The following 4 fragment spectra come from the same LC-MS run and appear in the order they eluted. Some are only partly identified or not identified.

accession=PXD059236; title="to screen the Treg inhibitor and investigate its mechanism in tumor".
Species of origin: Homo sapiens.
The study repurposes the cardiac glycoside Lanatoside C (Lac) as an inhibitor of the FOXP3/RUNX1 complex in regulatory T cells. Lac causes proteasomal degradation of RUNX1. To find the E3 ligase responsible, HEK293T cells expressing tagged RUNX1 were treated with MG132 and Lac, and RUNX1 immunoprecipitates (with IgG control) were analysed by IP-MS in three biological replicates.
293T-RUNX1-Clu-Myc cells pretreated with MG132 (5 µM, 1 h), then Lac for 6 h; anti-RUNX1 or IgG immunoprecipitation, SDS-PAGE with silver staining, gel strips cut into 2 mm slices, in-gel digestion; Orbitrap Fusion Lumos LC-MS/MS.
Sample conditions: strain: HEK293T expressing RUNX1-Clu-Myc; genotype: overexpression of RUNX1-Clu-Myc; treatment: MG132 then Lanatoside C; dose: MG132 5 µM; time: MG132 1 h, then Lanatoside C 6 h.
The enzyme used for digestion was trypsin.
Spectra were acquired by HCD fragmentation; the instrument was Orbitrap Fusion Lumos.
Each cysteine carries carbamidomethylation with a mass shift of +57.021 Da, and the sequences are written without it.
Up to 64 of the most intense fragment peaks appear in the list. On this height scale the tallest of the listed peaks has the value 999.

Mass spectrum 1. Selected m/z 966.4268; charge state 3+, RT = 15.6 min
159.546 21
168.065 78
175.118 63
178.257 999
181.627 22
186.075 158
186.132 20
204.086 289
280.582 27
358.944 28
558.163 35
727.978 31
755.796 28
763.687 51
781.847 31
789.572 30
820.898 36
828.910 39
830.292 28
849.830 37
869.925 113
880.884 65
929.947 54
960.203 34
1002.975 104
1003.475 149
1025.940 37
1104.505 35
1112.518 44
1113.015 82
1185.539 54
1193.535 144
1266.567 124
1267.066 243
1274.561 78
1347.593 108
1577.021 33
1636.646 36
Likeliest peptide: no reliable match

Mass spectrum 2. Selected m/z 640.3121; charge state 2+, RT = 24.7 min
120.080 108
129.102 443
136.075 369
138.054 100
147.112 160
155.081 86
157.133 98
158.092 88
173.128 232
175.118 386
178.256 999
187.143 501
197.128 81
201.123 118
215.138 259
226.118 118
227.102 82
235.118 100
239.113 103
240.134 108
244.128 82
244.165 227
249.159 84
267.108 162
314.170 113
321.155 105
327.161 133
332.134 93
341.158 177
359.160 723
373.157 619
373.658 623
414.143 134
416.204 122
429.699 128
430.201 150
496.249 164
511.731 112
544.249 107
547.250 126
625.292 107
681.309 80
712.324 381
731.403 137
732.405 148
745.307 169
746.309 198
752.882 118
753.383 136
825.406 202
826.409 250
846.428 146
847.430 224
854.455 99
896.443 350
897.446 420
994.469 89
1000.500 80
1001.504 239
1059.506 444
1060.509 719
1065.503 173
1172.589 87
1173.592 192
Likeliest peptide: no confident match
A peptide near this m/z would explain some peaks: HEM[Oxidation]PPHIYAISESAYR [z=3] - y1 175.12, b2 267.11, b3 414.14, y4 496.25, y5 625.29, y6 712.32, b6 745.31, y7 825.41, y8 896.44, y9 1059.51, y10 1172.59

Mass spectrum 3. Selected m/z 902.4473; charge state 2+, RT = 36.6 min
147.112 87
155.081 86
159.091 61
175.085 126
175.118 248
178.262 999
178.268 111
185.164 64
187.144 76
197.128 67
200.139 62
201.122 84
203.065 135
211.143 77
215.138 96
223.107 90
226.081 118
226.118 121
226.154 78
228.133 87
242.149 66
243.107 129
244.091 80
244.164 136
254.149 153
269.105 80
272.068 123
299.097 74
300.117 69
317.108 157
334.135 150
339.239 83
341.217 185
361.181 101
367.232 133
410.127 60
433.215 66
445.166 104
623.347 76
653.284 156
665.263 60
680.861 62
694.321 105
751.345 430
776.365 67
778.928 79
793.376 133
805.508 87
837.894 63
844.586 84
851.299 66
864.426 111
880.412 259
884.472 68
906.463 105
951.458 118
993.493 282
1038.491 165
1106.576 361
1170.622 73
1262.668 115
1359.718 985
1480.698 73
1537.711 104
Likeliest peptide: unknown
A peptide near this m/z would explain some peaks: GGGGSFGYSYGGGSGGGFSASSLGGGFGGGSR [z=3] - y1 175.12, y5 433.22, y9 751.35, y10 864.43, y11 951.46, y12 1038.49

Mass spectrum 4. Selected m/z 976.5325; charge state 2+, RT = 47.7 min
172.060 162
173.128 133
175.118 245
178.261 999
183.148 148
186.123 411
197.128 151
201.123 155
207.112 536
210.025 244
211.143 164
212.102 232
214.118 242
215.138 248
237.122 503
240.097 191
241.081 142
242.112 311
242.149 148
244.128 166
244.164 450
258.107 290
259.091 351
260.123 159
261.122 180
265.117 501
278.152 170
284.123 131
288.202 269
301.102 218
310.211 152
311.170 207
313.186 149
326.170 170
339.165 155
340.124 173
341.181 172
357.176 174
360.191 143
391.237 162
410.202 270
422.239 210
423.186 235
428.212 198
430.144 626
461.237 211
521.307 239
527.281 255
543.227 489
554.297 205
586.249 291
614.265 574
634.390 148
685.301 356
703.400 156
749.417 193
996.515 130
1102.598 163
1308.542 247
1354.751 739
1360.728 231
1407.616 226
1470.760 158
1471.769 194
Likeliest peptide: TYLTITDTQLVNSLLEK (prob. 45%)
What each peak is:
237.12  a2
265.12  b2
360.19  b3-H2O
461.24  b4-H2O
703.40  y6
1360.73  y12